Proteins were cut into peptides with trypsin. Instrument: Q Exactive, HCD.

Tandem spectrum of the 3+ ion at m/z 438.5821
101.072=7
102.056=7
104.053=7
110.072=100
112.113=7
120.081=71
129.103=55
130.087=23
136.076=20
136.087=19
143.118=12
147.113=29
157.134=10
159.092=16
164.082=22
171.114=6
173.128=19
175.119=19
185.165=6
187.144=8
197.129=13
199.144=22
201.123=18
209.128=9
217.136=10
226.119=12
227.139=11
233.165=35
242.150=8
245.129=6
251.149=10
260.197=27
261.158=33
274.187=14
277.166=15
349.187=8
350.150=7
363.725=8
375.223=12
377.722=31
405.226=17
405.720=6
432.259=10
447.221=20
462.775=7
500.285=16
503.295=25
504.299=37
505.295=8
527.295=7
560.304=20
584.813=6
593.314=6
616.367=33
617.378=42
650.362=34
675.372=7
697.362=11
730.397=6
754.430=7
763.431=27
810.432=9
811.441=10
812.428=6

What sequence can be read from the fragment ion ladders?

Precursor: m/z 438.5821; charge: 3+; neutral mass: 1312.724 Da.

y series read C-terminus first; origin at water plus a proton (19.018):
y1 147.113: +128.095 = K
y2 261.158: +114.045 = N
y ion 447.221: +186.063 = maybe W, or A + D, or E + G; order not shown
y ion 560.304: +113.083 = L/I
y ion 697.362: +137.058 = H
What remains between the final y ion and the whole peptide (MH+)? 616.37 = an unresolved gap

From the N-terminus, the b series, with one proton (1.007) as its origin:
b1 164.082: +163.075 = maybe Y
b2 277.166: +113.084 = L/I
b3 405.226: +128.060 = Q
b4 504.299: +99.073 = V
b5 617.378: +113.079 = L/I
b6 754.430: +137.052 = H

The steps fix [163.075 Da]LQVLHL[186.063 Da]NK, where a mass stands for residues that they leave open. Each L may be isoleucine.

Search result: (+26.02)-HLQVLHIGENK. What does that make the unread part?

- (+26.02)-H: calculated 163.075, observed 163.075
- GE: calculated 186.064, observed 186.063
Whole peptide: calculated 1312.725 Da, measured 1312.724.

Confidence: 85%
Explained peaks: 110.072 -> H immonium, 129.103 -> y1-H2O, 617.378 -> b5, 504.299 -> b4, 261.158 -> y2, 377.722 -> b6++, 147.113 -> y1, 130.087 -> y1-NH3, 164.082 -> b1, 560.304 -> y5, 447.221 -> y4, 136.087 -> a1, 405.226 -> b3, 277.166 -> b2, 143.118 -> int(IG-CO), 697.362 -> y6, 251.149 -> int(LH), 242.150 -> int(LQ), 349.187 -> y6++, 527.295 -> b9++, 462.775 -> b8++, 101.072 -> Q immonium, 102.056 -> E immonium, 754.430 -> b6, 171.114 -> int(IG)